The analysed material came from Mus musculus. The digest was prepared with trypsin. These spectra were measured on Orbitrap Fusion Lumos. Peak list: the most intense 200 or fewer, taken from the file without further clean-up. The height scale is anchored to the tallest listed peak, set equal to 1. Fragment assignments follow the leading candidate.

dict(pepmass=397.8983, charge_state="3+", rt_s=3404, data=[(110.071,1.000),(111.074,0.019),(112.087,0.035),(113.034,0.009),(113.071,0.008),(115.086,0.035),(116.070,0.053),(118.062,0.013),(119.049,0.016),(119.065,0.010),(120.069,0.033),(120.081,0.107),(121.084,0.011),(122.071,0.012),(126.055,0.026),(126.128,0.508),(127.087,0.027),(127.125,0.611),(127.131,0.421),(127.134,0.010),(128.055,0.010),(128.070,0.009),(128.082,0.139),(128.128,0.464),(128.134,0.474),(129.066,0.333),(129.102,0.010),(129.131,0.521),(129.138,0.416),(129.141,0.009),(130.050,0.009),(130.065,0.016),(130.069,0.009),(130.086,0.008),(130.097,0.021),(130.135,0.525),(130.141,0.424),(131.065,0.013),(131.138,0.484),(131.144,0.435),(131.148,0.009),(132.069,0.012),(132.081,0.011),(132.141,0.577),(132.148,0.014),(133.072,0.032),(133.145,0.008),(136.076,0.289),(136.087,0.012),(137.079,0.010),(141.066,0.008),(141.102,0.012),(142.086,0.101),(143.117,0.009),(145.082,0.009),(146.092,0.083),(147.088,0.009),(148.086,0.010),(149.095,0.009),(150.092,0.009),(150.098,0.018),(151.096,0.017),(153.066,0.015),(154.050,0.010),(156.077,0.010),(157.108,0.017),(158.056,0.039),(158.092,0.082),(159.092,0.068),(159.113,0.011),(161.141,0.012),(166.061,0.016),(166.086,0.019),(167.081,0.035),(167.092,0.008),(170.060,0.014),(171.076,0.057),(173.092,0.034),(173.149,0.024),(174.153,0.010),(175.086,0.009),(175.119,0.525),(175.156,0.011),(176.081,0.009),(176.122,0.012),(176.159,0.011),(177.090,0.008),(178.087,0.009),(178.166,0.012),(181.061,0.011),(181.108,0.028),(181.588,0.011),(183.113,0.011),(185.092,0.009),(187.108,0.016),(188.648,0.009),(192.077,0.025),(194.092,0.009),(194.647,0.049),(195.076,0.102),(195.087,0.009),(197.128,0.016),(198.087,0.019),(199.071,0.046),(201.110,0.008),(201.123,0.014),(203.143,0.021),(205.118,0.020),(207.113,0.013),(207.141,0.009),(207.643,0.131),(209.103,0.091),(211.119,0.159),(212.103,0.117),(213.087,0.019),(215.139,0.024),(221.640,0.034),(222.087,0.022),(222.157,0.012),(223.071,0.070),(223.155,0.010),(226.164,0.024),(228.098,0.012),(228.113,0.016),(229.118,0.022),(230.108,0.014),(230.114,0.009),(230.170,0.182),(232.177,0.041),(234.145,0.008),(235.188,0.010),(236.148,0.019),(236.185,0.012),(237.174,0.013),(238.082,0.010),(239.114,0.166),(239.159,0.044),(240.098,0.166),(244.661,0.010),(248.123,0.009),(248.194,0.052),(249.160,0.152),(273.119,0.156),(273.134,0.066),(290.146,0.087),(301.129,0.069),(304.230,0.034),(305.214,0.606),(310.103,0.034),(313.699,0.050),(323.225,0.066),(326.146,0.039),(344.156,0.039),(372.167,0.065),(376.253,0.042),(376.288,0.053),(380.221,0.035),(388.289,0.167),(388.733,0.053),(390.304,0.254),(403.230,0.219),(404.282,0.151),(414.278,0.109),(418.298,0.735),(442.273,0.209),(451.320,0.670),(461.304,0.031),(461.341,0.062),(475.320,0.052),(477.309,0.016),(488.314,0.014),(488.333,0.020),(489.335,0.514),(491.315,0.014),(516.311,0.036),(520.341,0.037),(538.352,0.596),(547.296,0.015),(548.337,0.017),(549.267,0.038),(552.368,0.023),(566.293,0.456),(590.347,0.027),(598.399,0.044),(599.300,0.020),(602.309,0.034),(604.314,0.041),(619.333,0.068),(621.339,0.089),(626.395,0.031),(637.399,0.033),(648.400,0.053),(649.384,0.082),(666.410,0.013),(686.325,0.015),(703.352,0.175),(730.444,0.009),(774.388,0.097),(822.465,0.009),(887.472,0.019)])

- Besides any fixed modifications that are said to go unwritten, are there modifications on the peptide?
  Yes. To report: a TMTpro tag on the N-terminus.

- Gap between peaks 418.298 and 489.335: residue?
  The spacing comes out at 71.037. That corresponds to alanine (A), residue mass 71.037.

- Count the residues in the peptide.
  Its length is 7 residues.

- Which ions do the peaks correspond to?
  immonium H at 110.07, immonium H iso1 at 111.07, immonium R-NH3 at 112.09, tag reporter at 126.13, tag reporter at 127.13, tag reporter at 127.13, tag reporter at 127.13, tag reporter at 128.13, tag reporter at 128.13, tag reporter at 129.13, tag reporter at 129.14, tag reporter at 129.14, tag reporter at 130.14, tag reporter at 130.14, tag reporter at 131.14, tag reporter at 131.14, tag reporter at 131.15, tag reporter at 132.14, tag reporter at 132.15, tag reporter at 133.15, immonium Y at 136.08, immonium Y iso1 at 137.08, y1-H2O at 157.11, y1-NH3 at 158.09, y1 at 175.12, y1 iso1 at 176.12, internal AH-CO at 181.11, internal ID-CO at 201.12, internal AH at 209.10, internal ID at 229.12, y2-NH3 at 273.12, internal HY-CO at 273.13, y2 at 290.15, internal HY at 301.13, whole tag at 305.21, b3 2+ at 313.70, internal AHY at 372.17, a1 at 390.30, y3 at 403.23, b1 at 418.30, a2 at 461.34, b2 at 489.34, y4-NH3 at 549.27, y4 at 566.29, a3 at 598.40, b3 at 626.40, y5-NH3 at 686.33, y5 at 703.35, y6 at 774.39

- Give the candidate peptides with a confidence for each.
  [TMTpro]-LAHYIDR (confidence 85%); [TMTpro]-IAHYLDR (confidence 15%)
Mass alone cannot separate the I and L versions.

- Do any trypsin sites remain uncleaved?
  Zero missed sites.